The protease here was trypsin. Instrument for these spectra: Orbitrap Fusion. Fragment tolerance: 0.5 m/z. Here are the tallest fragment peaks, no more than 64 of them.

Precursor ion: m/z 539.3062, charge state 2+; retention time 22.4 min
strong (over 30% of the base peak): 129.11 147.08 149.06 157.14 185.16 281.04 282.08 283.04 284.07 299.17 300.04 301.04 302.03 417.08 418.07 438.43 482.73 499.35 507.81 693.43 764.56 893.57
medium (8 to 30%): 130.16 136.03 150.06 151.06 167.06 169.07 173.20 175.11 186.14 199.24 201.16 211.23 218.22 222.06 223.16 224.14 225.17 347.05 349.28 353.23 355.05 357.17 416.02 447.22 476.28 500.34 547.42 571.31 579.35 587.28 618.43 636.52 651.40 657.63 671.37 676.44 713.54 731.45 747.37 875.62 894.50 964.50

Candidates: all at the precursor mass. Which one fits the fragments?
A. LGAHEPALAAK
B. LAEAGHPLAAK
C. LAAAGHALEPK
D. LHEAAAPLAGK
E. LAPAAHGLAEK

B; LAEAGHPLAAK. Looking at matched b and y ions, we get 6 for A, 14 for B, 8 for C, 4 for D and 12 for E.

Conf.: 99%
Fragment ions: 129.11 is y1-H2O, 147.08 is y1, 157.14 is a2, 167.06 is b2-H2O, 185.16 is b2, 201.16 is y2-NH3, 218.22 is y2, 357.17 is a4, 482.73 is y10++, 499.35 is y5, 500.34 is y5 13C, 579.35 is b6, 636.52 is y6, 676.44 is b7 or y7-NH3, 693.43 is y7, 764.56 is y8, 893.57 is y9, 894.50 is y9 13C, 964.50 is y10